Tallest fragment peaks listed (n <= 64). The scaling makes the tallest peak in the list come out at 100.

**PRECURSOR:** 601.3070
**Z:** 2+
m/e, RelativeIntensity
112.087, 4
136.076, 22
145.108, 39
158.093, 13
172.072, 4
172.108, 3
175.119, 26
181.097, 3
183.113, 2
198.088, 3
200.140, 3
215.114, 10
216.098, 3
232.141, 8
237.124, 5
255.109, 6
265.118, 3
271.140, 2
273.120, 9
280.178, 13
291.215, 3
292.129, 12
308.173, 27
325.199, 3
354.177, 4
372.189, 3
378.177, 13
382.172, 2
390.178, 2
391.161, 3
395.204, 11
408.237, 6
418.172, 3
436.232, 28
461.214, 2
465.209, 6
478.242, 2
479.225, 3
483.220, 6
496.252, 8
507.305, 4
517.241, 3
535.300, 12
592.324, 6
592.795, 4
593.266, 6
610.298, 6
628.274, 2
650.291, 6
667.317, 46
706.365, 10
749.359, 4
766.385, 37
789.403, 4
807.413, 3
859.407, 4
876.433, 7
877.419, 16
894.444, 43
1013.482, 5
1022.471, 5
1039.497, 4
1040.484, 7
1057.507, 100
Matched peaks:
y1 +R: 175.119
y2 +G: 232.141
y3 +Y: 395.204
y4 +T: 496.252
y5 +N: 610.298
y6 +G: 667.317
y7 +V: 766.385
y8 +Q: 894.444
b1 +[iTRAQ4plex]-Y: 308.173
b2 +Q: 436.232
b3 +V: 535.300
b4 +G: 592.324
b5 +N: 706.365
b6 +T: 807.413
y1-NH3: 158.093
y2-NH3: 215.114
y3-NH3: 378.177
y4-H2O: 478.242
y4-NH3: 479.225
y5-NH3: 593.266
y6-NH3: 650.291
y7-NH3: 749.359
y8-H2O: 876.433
y8-NH3: 877.419
b6-H2O: 789.403
a1: 280.178
a2: 408.237
a3: 507.305
prec-NH3^2: 592.795
internal GN: 172.072
internal NT-H2O: 198.088
internal NT: 216.098
internal TY-CO: 237.124
internal GNT-H2O: 255.109
internal TY: 265.118
internal VGN: 271.140
internal GNT: 273.120
internal VGNT: 372.189
immonium R-NH3: 112.087
immonium Y: 136.076
cleaved tag: 145.108
Match: [iTRAQ4plex]-YQVGNTYGR, very strong
Mods: an iTRAQ 4-plex tag on the N-terminus
Molecular formula: C50[13C]3H80N15[15N]O16
Theoretical neutral mass: 1200.6009 Da
Share of listed intensity explained: 72%
Bonds covered: 8 of 8
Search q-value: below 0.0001
Protein: Ciliary microtubule inner protein 2A (Cimip2a, Q9D4K5)
Protein positions: 29-37
Species: Mus musculus
Precursor neutral mass: 1200.599 Da

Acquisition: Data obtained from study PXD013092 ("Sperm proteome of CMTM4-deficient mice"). Derived from Mus musculus. Sample conditions: material: sperm; itraq mix: Cmtm4 knockout and wild type. Digest: trypsin. Instrument | Q Exactive.